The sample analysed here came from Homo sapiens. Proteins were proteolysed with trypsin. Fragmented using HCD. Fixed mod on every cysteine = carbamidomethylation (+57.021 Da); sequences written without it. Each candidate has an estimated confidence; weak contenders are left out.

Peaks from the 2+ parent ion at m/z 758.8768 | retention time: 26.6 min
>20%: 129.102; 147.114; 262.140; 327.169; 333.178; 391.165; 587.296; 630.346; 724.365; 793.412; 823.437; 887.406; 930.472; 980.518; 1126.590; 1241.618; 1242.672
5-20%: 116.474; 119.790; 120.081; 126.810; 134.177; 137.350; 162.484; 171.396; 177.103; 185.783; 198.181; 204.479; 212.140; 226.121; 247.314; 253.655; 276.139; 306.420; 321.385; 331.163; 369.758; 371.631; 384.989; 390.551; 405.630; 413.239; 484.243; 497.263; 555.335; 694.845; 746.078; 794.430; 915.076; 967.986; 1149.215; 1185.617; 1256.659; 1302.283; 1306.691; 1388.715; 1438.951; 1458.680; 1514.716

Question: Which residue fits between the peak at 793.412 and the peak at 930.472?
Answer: The step is 137.060; histidine (H) has residue mass 137.059 and matches it.

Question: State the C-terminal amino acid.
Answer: It is lysine (K).

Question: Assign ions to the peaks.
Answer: {"y1 +K": 147.11, "y2 +D": 262.14, "y3 +A": 333.18, "y6 +PSL": 630.35, "y7 +Y": 793.41, "y8 +H": 930.47, "y10 +PV": 1126.59, "y11 +D": 1241.62, "b2 +KM[Oxidation]": 276.14, "b3 +D": 391.17, "b7": 887.41, "y1-H2O": 129.10, "b2-CH4SO": 212.14, "b3-CH4SO": 327.17, "internal PSLAD": 484.24}

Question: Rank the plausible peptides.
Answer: KM[Oxidation]DPVHYPSLADK [0.99]